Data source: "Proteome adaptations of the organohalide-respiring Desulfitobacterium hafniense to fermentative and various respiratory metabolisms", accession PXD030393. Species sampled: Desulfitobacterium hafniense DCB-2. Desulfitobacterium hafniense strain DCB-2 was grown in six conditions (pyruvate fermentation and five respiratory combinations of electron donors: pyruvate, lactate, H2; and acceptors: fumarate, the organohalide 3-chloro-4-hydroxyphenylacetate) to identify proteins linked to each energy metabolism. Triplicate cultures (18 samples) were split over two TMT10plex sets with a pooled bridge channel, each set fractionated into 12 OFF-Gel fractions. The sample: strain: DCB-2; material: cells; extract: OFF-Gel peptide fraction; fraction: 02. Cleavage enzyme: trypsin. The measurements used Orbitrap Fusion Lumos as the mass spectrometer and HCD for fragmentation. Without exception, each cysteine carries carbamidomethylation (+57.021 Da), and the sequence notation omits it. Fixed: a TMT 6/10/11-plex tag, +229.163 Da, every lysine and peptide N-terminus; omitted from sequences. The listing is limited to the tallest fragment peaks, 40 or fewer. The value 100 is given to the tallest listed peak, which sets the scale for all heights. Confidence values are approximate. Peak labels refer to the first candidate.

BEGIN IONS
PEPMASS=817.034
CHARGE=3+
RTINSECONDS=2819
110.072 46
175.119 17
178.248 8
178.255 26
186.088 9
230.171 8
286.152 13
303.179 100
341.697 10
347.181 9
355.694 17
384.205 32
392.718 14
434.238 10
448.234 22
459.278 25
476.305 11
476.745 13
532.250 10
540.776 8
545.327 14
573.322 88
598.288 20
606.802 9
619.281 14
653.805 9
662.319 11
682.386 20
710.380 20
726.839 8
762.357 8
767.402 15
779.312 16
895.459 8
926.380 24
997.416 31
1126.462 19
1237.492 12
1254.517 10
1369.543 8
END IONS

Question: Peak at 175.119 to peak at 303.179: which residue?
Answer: Gap: 128.060 | Match: glutamine (Q) | Residue mass: 128.059

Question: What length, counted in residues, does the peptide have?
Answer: 21 amino acid residues.

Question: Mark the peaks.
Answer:
  175.12 y1
  303.18 y2
  532.25 y5
  619.28 y6
  779.31 y7
  926.38 y8
  997.42 y9
  1126.46 y10
  1254.52 y11
  1369.54 y12
  459.28 b3
  573.32 b4
  710.38 b5
  355.69 b5^2
  767.40 b6
  384.21 b6^2
  895.46 b7
  448.23 b7^2
  476.75 b8^2
  540.78 b9^2
  598.29 b10^2
  662.32 b11^2
  726.84 b12^2
  762.36 b13^2
  286.15 y2-NH3
  1237.49 y11-NH3
  347.18 b5-NH3^2
  653.81 b11-NH3^2
  545.33 a4
  682.39 a5
  186.09 internal AN
  110.07 imm H
  230.17 whole tag

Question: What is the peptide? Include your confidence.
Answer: TGANHGQGQDQEAFCSGGDQR, near certain